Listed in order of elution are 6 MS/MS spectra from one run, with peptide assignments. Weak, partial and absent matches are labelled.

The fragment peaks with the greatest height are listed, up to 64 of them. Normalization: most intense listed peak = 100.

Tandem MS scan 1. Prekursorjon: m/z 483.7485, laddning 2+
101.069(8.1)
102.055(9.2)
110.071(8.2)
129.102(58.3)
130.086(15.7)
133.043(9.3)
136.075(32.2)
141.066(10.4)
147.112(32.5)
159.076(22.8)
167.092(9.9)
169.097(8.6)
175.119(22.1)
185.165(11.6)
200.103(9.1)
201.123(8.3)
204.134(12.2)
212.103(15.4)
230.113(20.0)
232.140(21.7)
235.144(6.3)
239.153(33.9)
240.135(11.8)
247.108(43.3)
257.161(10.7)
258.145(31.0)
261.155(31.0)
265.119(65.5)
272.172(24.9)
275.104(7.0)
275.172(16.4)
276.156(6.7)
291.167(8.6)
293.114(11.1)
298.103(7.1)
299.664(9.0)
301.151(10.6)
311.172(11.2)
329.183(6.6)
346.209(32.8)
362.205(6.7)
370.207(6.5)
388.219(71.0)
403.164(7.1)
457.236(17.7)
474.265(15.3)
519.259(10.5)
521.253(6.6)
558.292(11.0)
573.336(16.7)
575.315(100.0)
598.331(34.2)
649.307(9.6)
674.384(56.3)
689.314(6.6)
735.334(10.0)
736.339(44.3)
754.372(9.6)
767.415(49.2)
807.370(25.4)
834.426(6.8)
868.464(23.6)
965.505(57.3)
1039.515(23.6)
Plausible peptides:
* EYVTQAQK [0.98]
Residues whose order the peaks leave open: E1-Y2
Identified fragments: {"a1": 102.055, "y1-H2O": 129.102, "y1-NH3": 130.086, "Y immonium": 136.075, "y1": 147.112, "y2-H2O": 257.161, "y2-NH3": 258.145, "a2": 265.119, "b2-H2O": 275.104, "y2": 275.172, "b2": 293.114, "int. TQA": 301.151, "y3-NH3": 329.183, "y3": 346.209, "y4-NH3": 457.236, "y4": 474.265, "y5-NH3": 558.292, "y5": 575.315, "y6": 674.384}

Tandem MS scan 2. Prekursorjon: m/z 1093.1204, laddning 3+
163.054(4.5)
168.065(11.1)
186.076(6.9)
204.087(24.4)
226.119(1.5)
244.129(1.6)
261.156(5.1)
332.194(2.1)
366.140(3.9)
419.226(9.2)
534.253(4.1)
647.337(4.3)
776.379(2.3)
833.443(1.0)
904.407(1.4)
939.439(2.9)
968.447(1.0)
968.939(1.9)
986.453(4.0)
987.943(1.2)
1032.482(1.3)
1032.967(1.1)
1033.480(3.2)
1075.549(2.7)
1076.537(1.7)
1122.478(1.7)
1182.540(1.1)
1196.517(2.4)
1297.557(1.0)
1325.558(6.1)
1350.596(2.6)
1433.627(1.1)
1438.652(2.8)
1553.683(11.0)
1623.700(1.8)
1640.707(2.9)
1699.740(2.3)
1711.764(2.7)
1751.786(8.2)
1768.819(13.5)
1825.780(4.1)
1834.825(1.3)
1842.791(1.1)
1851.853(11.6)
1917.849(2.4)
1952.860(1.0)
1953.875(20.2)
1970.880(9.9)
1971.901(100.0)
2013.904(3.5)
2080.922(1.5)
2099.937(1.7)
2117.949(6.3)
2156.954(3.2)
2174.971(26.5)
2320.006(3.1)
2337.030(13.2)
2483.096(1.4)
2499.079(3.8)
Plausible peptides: unknown

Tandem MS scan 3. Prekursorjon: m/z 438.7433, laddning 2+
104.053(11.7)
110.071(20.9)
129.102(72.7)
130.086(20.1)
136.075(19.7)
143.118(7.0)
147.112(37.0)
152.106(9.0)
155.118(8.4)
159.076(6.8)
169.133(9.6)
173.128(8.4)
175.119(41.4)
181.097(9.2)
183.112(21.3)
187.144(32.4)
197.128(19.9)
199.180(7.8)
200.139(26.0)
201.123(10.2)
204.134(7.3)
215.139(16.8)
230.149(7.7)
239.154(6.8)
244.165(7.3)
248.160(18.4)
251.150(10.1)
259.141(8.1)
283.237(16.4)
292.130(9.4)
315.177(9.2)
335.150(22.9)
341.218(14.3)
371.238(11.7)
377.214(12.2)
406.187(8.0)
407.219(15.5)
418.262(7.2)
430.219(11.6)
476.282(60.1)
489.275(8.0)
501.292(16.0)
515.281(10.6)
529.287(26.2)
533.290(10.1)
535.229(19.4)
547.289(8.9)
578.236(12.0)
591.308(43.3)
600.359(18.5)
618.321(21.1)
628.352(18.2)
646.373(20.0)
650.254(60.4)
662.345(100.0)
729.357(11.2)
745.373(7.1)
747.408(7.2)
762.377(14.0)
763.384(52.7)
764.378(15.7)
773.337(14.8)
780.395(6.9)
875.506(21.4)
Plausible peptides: unidentified

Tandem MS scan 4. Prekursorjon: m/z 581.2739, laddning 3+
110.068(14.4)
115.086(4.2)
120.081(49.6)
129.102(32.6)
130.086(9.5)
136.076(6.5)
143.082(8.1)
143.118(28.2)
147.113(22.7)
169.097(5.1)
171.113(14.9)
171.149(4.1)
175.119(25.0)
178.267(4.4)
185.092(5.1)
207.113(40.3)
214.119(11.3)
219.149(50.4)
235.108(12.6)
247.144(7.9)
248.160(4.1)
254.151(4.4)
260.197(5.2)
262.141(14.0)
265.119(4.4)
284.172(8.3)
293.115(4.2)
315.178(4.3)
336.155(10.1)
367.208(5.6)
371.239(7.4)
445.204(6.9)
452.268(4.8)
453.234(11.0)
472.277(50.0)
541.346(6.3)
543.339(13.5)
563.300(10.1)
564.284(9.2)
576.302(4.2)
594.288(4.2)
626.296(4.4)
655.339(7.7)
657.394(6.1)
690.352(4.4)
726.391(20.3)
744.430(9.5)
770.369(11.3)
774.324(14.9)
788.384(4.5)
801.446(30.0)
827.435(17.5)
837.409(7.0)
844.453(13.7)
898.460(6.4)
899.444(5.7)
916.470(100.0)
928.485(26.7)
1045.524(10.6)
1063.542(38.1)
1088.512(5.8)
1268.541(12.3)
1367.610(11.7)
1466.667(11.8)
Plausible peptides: unknown

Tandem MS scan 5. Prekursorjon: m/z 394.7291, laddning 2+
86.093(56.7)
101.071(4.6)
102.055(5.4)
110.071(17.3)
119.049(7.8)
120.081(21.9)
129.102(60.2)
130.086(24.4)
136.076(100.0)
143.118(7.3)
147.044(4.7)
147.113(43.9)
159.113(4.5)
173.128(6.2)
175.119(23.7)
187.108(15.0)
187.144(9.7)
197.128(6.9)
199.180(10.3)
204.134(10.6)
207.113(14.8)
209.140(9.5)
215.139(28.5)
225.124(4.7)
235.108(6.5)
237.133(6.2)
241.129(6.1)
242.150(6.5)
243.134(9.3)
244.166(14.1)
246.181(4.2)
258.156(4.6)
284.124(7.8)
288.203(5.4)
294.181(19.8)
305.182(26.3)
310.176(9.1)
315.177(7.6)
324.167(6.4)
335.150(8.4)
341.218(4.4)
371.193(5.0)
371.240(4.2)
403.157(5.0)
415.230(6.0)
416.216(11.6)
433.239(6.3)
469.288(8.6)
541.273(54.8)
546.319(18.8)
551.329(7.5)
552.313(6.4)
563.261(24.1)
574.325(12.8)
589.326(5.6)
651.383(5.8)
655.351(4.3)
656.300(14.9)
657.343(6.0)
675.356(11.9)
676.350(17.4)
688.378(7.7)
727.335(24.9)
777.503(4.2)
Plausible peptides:
* LEIQTGK [0.95]
Residues whose order the peaks leave open: L1-E2
Identified fragments: {"Q immonium": 101.071, "E immonium": 102.055, "y1-H2O": 129.102, "y1-NH3": 130.086, "y1": 147.113, "y2-NH3": 187.108, "y2": 204.134, "a2": 215.139, "b2-H2O": 225.124, "b2": 243.134, "y3": 305.182, "int. EIQ": 371.193, "y4-H2O": 415.230, "y4-NH3": 416.216, "y4": 433.239, "y5": 546.319}

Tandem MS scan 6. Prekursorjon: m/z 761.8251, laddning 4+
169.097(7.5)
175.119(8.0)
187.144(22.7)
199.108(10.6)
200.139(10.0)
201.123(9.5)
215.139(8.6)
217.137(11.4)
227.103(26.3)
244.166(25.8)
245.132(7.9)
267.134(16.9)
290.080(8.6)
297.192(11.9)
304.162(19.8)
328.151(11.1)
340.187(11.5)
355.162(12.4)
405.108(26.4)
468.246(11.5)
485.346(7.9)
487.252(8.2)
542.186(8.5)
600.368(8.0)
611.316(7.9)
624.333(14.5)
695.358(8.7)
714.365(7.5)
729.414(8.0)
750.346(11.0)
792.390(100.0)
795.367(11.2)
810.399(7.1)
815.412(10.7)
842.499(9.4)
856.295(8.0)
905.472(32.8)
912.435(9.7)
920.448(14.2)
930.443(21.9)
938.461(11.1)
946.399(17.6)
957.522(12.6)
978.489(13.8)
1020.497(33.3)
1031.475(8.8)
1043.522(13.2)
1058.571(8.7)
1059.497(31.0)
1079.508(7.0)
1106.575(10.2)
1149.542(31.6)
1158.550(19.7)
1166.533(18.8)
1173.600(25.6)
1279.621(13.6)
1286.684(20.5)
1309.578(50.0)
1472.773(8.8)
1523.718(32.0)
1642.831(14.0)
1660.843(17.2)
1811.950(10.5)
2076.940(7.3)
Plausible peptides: unidentified
Seems to contain ions of: TLC[Carbamidomethyl]EDLPLYDER (2+, m/z 762.36): y1 175.119, b2 215.139, y2 304.162, y6 792.390, y7 905.472, y8 1020.497, y9 1149.542, y10 1309.578

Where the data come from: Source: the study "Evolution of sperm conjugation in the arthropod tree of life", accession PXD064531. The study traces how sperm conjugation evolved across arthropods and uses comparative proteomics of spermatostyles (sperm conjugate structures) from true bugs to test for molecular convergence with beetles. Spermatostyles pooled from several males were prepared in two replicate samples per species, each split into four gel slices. Conditions of this sample: organism: Cuerna striata; material: spermatostyles (pooled from several males); extract: SDS-PAGE gel slice, in-gel tryptic digest; fraction: gel slice 3. The peptides come from proteins digested with trypsin. Spectrometer: Orbitrap Fusion Lumos.